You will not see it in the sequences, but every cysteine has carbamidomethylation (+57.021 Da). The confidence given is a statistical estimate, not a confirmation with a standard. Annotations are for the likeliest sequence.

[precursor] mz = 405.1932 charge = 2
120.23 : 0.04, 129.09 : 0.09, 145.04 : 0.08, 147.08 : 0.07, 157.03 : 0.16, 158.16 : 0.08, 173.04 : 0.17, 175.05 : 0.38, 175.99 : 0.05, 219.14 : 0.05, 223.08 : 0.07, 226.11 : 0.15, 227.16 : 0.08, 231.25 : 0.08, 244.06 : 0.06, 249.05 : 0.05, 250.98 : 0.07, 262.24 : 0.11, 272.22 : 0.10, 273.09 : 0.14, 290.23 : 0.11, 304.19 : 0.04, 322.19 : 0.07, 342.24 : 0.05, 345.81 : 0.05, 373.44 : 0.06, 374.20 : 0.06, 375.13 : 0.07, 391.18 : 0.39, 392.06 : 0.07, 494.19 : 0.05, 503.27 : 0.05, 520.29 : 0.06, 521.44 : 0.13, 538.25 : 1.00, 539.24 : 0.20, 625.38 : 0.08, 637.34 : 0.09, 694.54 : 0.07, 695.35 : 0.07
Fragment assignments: 120.23 [imm F] | 147.08 [a2] | 157.03 [b2-H2O] | 175.05 [y1 or b2] | 272.22 [y2] | 304.19 [b3-H2O] | 322.19 [b3] | 520.29 [b5-H2O] | 538.25 [b5] | 539.24 [b5 13C]
Ranking: {"SSFDTPR": "35%"}

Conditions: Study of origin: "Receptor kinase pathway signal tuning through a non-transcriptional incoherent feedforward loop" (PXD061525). The sample derives from Arabidopsis thaliana. The proteins were cleaved with trypsin. Source instrument: Orbitrap Fusion. Fragments were measured at unit resolution, so match them within 0.5 m/z.